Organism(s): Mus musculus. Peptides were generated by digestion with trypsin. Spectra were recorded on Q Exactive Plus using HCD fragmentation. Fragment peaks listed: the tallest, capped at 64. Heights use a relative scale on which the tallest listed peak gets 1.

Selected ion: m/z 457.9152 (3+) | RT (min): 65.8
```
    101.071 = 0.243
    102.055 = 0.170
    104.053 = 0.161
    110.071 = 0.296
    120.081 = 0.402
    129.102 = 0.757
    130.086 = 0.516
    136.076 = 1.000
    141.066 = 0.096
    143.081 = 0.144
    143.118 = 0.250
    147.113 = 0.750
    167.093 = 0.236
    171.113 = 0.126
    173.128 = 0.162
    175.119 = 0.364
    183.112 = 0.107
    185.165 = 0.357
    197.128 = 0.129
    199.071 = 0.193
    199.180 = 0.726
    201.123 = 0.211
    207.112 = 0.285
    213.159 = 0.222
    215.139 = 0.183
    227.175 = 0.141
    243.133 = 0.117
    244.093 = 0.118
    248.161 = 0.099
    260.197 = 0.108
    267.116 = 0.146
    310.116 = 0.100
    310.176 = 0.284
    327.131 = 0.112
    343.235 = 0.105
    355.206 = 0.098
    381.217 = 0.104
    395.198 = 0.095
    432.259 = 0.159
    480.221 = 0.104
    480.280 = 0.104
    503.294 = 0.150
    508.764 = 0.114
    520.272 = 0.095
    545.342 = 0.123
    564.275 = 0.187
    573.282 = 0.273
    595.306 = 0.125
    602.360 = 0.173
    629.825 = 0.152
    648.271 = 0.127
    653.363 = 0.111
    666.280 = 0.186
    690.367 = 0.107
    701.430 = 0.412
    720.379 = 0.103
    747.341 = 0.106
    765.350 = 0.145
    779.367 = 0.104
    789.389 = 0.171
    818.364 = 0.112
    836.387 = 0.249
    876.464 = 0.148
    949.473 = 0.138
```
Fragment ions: 147.113: y1 +K, 310.176: y2 +Y, 480.280: y4 +VA, 595.306: y5 +D, 789.389: y6 +H[Carbamidomethyl], 395.198: y6++, 508.764: y8++ +NL, 573.282: y9++ +E, 629.825: y10++ +I, 227.175: b2 +II, 129.102: y1-H2O, 130.086: y1-NH3, 564.275: y9-H2O++, 199.180: a2, 480.221: internal-H[Carbamidomethyl]DVA, 102.055: immonium E, 110.071: immonium H, 136.076: immonium Y
Call: IIENLH[Carbamidomethyl]DVAYK - 0.90
Modifications: carbamidomethylation on H6 | Calculated monoisotopic mass: 1370.7194 Da | Error: +3.2 ppm | Matched intensity: 44% | Bond coverage: 8 of 10 | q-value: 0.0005 | Protein: Cytochrome b-c1 complex subunit 2, mitochondrial (Uqcrc2, Q9DB77) | Taxon: Mus musculus | Precursor neutral mass: 1370.724 Da | Residues the ladder does not order: N4-L5, V8-A9